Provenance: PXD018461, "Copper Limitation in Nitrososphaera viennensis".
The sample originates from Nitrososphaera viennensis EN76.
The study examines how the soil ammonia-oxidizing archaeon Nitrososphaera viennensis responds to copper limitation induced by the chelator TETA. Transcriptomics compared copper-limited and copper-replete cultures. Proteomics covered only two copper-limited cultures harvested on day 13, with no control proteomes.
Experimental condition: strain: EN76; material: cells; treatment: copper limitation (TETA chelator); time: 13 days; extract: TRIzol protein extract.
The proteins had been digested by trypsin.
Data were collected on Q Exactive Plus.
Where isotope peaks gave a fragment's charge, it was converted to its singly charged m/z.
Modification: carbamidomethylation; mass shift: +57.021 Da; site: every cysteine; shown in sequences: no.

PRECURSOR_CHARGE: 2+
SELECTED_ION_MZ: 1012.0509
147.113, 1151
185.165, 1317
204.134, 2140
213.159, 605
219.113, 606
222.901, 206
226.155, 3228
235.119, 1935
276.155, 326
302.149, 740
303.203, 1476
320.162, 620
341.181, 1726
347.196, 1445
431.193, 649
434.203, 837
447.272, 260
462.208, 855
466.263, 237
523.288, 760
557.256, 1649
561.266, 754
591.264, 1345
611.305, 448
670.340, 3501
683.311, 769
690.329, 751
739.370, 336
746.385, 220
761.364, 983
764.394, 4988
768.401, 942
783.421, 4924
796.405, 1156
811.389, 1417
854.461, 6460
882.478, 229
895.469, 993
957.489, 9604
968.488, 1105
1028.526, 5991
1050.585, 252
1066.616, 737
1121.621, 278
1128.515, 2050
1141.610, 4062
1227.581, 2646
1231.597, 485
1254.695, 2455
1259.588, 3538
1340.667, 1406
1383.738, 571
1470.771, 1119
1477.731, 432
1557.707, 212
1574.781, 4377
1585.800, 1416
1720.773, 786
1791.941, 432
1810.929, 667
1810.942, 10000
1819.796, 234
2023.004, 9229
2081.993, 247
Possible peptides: {"LVPKDSELLAPVAVEDAEK": "99%"}
Formula: C90H151N21O31
Calculated monoisotopic mass: 2022.0885 Da
Intensity explained: 44%
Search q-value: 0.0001
Protein match: Small ribosomal subunit protein eS4 (rps4e, A0A060HNA0)
Location: 101-119
Protein's organism: Nitrososphaera viennensis
Stretches of unproven order: L1-V2, P3-K4, P11-V12, E15-D16
Peak annotations:
y1 147.113
y2 276.155
y3 347.196
y5 591.264
y6 690.329
y7 761.364
y9 957.489
y10 1028.526
y11 1141.610
y12 1254.695
y13 1383.738
y14 1470.771
y15 1585.800
y17 1810.942
b2 213.159
b10 1066.616
a2 185.165
int. PKD 341.181
int. PKDSE 557.256
int. PVAVED 611.305
int. PKDSEL 670.340